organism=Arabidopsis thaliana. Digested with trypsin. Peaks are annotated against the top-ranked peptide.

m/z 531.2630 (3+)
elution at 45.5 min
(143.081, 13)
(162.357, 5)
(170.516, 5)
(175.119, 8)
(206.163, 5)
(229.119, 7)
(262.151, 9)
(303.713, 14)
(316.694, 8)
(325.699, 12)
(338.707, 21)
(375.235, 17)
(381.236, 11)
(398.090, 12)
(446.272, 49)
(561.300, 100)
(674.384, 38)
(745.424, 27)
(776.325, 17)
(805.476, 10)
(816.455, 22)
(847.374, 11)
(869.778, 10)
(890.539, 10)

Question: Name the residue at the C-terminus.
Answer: Arginine [R].

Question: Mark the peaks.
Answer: 175.119 (y1), 262.151 (y2), 375.235 (y3), 446.272 (y4), 561.300 (y5), 674.384 (y6), 745.424 (y7), 816.455 (y8), 143.081 (b2), 776.325 (b8), 229.119 (internal-ID)

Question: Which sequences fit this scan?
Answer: AAASSQMEAAIDALSR
Confidence in the match: 99%
Could also be: none